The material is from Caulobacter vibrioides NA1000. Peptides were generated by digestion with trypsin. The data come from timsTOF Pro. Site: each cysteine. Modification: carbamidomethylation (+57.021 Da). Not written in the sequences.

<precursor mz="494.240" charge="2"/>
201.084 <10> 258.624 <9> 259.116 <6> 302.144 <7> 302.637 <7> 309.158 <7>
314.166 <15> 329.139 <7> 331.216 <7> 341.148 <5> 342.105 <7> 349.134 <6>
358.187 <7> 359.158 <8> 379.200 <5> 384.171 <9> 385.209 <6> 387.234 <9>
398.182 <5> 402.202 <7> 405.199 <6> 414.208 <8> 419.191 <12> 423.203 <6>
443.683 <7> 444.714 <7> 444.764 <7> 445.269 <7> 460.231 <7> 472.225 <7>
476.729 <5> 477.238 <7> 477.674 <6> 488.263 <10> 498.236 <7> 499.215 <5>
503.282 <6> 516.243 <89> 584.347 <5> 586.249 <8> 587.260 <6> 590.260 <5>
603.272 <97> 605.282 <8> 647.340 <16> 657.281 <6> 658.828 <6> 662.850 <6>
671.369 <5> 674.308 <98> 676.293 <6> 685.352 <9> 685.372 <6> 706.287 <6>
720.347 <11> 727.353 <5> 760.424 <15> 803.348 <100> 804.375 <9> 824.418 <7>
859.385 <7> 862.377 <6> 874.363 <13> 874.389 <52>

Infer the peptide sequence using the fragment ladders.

The precursor has m/z 494.240 and charge 2+, which gives a neutral mass of 986.465 Da.

With water plus a proton (19.018) as the starting point, the y ladder from the C-terminus reads:
y(n) 419.191: +400.173 = residues not identified by this step
y(n) 516.243: +97.052 = P
y(n) 603.272: +87.029 = S
y(n) 674.308: +71.036 = A
y(n) 803.348: +129.040 = E
y(n) 874.389: +71.041 = A
Gap between the last y ion and the whole peptide (MH+): 113.08 = L/I

b ions, from the N-terminus, starting at a proton (1.007):
b(n) 314.166: +313.159 = residues not identified by this step
b(n) 385.209: +71.043 = A

These singly charged ions give only part of the sequence: LAEASP[400.173 Da]. Mass does not tell L from I, so L stands for either.

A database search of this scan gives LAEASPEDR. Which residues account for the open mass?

The gap of 400.173 is EDR, calculated 400.171.
Peptide mass: 986.467 Da (calculated).

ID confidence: 99%
What each peak is: y(4)^2+ 258.62 | y(5)^2+ 302.14 | b(3) 314.17 | internal-AEAS 359.16 | b(4) 385.21 | y(3) 419.19 | y(4)-H2O 498.24 | y(4)-NH3 499.22 | y(4) 516.24 | y(5)-NH3 586.25 | y(5) 603.27 | y(6)-NH3 657.28 | y(6) 674.31 | y(7) 803.35 | y(8) 874.39